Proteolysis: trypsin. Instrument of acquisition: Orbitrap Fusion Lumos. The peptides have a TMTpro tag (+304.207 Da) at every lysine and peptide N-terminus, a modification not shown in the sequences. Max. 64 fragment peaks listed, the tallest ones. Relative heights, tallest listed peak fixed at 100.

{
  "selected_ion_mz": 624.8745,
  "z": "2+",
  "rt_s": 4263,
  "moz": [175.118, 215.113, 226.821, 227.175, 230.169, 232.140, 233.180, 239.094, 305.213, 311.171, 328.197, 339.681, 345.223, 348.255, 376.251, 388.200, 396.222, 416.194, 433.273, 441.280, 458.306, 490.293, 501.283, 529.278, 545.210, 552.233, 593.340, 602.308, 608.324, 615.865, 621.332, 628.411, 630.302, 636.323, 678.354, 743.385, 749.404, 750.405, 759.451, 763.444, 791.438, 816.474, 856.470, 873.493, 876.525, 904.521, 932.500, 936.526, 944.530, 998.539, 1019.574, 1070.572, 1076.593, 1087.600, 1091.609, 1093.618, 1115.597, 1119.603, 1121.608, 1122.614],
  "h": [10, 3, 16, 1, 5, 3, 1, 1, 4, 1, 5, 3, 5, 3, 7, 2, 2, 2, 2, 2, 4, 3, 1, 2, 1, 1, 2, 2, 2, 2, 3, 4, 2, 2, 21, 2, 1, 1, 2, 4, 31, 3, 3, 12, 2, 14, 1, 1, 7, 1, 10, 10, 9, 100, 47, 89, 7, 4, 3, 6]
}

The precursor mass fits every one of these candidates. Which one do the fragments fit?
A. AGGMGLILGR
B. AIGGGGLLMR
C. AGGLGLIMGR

Choose A, AGGMGLILGR. Ion matches (b and y): 15 for A, 3 for B and 8 for C.

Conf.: 99%
Ions assigned:
- 791.438: b6
- 678.354: b5
- 904.521: b7
- 873.493: y9
- 175.118: y1
- 376.251: b1
- 345.223: y3
- 328.197: y3-NH3
- 763.444: a6
- 458.306: y4
- 628.411: y6
- 305.213: intact tag
- 816.474: y8
- 215.113: y2-NH3
- 348.255: a1
- 621.332: b4
- 856.470: y9-NH3
- 232.140: y2
- 490.293: b3
- 615.865: prec-H2O(2+)
- 876.525: a7
- 433.273: b2
- 759.451: y7
- 593.340: a4
- 441.280: y4-NH3